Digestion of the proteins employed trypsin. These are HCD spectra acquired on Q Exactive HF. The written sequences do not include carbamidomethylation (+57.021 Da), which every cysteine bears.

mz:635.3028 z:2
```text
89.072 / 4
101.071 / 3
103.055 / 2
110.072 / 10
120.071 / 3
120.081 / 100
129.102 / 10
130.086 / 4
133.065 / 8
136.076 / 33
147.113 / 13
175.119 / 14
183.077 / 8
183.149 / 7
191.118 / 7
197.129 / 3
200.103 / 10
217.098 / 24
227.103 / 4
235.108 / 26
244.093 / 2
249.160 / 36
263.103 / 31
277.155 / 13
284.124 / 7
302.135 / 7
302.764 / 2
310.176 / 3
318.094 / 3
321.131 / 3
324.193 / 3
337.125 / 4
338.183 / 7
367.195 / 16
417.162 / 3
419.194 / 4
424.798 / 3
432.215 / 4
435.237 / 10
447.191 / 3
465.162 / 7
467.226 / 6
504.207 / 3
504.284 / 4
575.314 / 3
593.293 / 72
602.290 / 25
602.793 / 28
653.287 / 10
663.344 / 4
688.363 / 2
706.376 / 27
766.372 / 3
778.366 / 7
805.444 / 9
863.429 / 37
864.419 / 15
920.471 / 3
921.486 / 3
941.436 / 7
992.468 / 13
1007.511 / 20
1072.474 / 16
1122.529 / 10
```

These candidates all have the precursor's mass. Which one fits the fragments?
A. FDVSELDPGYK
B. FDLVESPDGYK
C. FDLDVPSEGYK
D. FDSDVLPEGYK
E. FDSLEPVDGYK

Answer D: FDSDVLPEGYK.

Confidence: near certain, 99%
Ion assignments: y_1+ at 147.113 | y_2+ at 310.176 | y_3+ at 367.195 | y_5+ at 593.293 | y_6+ at 706.376 | y_7+ at 805.444 | y_8+ at 920.471 | y_9+ at 1007.511 | y_10+ at 1122.529 | b_2+ at 263.103 | b_4+ at 465.162 | y_1-H2O+ at 129.102 | y_1-NH3+ at 130.086 | y_6-H2O+ at 688.363 | a_2+ at 235.108 | int. PE at 227.103 | int. PEG at 284.124 | int. SDV at 302.135 | int. DSD at 318.094 | int. DSDV at 417.162 | imm(F) at 120.081 | imm(Y) at 136.076